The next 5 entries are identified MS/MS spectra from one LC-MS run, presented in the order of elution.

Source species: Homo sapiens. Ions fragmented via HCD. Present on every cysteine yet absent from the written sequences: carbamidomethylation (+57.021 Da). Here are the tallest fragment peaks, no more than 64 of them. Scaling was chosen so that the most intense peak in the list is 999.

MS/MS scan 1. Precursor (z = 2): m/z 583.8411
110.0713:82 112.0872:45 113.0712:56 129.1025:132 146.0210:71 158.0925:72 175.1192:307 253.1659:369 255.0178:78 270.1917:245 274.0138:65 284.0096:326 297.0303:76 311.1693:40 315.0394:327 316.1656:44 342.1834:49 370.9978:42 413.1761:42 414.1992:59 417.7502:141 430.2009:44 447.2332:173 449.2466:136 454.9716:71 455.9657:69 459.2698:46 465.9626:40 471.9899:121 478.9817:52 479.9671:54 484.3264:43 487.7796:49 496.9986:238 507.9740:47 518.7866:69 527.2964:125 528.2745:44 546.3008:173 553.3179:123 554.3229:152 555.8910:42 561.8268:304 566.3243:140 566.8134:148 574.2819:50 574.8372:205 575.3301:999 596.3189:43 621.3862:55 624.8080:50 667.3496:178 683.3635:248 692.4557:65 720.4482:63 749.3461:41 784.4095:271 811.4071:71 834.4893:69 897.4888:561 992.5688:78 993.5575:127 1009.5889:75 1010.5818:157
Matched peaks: 175.1192: y1, 447.2332: y4, 546.3008: y5, 683.3635: y6, 342.1834: y6²⁺, 784.4095: y7, 897.4888: y8, 449.2466: y8²⁺, 527.2964: y9²⁺, 270.1917: b2, 484.3264: b4, 621.3862: b5, 720.4482: b6, 834.4893: b7, 417.7502: b7²⁺, 992.5688: b9, 158.0925: y1-NH3, 316.1656: y3-NH3, 430.2009: y4-NH3, 518.7866: y9-NH3²⁺, 253.1659: b2-NH3, 459.2698: b8-H2O²⁺, 487.7796: b9-H2O²⁺, 692.4557: a6, 574.8372: p-H2O²⁺, 575.3301: p-NH3²⁺, 110.0713: immonium H, 112.0872: immonium R-NH3
Call: IRLTHVNTGR (confidence 99%)

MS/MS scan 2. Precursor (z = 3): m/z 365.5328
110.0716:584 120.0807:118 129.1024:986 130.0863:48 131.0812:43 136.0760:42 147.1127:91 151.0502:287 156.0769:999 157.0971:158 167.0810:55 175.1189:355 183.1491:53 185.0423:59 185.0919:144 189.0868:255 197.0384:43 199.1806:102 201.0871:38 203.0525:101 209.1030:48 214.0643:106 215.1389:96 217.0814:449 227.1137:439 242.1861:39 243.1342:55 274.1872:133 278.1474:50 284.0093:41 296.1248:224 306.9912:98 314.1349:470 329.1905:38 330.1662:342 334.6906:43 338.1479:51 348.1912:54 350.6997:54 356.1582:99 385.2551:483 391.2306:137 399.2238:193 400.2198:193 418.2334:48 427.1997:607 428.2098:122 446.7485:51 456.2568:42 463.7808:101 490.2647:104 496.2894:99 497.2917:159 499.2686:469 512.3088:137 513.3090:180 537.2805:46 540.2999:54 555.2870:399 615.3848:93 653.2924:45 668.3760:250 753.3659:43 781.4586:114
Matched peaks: 156.0769: y1, 227.1137: y2, 356.1582: y3, 427.1997: y4, 555.2870: y5, 278.1474: y5²⁺, 668.3760: y6, 334.6906: y6²⁺, 781.4586: y7, 391.2306: y7²⁺, 499.2686: y9²⁺, 185.0919: b2, 314.1349: b3, 540.2999: b5, 209.1030: y2-H2O, 338.1479: y3-H2O, 537.2805: y5-H2O, 446.7485: y8-H2O²⁺, 490.2647: y9-H2O²⁺, 167.0810: b2-H2O, 296.1248: b3-H2O, 157.0971: a2, 512.3088: a5, 189.0868: internal SE-CO, 201.0871: internal AE, 215.1389: internal EL-CO, 217.0814: internal SE, 242.1861: internal LK, 243.1342: internal EL, 330.1662: internal SEL, 400.2198: internal KAEA, 110.0716: immonium H
Call: PSELLKAEAH (confidence 99%)

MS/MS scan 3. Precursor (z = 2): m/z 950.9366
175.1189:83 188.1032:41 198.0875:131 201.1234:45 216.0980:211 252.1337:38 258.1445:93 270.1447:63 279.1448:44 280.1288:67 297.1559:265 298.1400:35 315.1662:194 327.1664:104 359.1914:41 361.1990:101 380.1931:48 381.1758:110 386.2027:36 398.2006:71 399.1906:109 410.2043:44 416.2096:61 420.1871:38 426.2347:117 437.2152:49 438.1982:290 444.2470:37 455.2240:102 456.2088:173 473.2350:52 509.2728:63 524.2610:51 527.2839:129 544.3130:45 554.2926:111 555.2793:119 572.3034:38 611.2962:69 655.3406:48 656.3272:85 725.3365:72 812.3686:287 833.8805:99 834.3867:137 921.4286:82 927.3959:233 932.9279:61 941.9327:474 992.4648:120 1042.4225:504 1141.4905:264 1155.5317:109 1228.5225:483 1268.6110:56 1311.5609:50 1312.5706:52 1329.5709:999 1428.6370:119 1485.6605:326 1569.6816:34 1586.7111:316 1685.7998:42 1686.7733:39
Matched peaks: 175.1189: y1, 361.1990: y2, 524.2610: y3, 611.2962: y4, 725.3365: y5, 812.3686: y6, 927.3959: y7, 1042.4225: y8, 1141.4905: y9, 1228.5225: y10, 1329.5709: y11, 1428.6370: y12, 1485.6605: y13, 1586.7111: y14, 216.0980: b2, 315.1662: b3, 416.2096: b4, 473.2350: b5, 572.3034: b6, 1311.5609: y11-H2O, 1569.6816: y14-NH3, 834.3867: y15-H2O²⁺, 198.0875: b2-H2O, 297.1559: b3-H2O, 298.1400: b3-NH3, 398.2006: b4-H2O, 399.1906: b4-NH3, 455.2240: b5-H2O, 456.2088: b5-NH3, 554.2926: b6-H2O, 555.2793: b6-NH3, 655.3406: b7-H2O, 656.3272: b7-NH3, 188.1032: a2, 544.3130: a6, 941.9327: p-H2O²⁺, 201.1234: internal VT, 258.1445: internal VTG, 359.1914: internal TGVT, 1312.5706: y11-H2O iso1
Call: QSVTGVTSVDDSNSYWR (confidence 99%)

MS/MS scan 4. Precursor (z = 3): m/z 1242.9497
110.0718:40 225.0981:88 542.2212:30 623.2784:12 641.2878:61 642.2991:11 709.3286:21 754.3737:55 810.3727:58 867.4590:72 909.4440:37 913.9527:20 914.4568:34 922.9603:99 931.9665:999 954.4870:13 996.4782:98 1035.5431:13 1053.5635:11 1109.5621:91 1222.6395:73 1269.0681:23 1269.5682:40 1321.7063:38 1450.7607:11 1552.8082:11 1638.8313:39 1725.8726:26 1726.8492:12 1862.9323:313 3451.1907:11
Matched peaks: 709.3286: y6, 810.3727: y7, 909.4440: y8, 996.4782: y9, 1109.5621: y10, 1222.6395: y11, 1321.7063: y12, 1450.7607: y13, 1638.8313: y15, 1725.8726: y16, 1862.9323: y17, 931.9665: y17²⁺, 1726.8492: y30²⁺, 922.9603: y17-H2O²⁺, 225.0981: internal HS, 110.0718: immonium H
Call: CNGPYWVRDGEVRFKHSSTEVLLSVTGEQYGR (confidence 90%)

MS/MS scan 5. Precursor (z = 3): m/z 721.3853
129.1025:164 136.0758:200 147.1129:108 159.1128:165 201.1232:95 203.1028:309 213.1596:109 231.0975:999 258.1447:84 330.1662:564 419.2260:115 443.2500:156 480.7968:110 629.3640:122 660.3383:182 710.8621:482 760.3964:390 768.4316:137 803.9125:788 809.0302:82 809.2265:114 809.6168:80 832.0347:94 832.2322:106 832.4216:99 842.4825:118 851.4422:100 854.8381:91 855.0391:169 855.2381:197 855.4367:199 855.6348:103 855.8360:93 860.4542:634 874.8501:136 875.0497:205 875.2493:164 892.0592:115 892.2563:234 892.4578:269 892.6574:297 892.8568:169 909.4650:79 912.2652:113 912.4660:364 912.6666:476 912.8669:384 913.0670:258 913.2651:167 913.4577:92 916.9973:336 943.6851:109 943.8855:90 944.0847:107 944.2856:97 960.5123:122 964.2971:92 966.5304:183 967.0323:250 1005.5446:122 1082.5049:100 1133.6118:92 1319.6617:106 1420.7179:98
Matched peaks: 147.1129: y1, 419.2260: y4, 629.3640: y6, 842.4825: y8, 1005.5446: y9, 1133.6118: y10, 1319.6617: y12, 660.3383: y12²⁺, 1420.7179: y13, 710.8621: y13²⁺, 760.3964: y14²⁺, 803.9125: y15²⁺, 860.4542: y16²⁺, 916.9973: y17²⁺, 966.5304: y18²⁺, 231.0975: b2, 330.1662: b3, 443.2500: b4, 129.1025: y1-H2O, 258.1447: y2-NH3, 768.4316: y7-NH3, 851.4422: y16-H2O²⁺, 203.1028: a2, 201.1232: internal LS, 213.1596: internal VL, 136.0758: immonium Y, 967.0323: y18²⁺ iso1
Call: TEVLLSVTGEQYGRPISGQK (confidence 99%)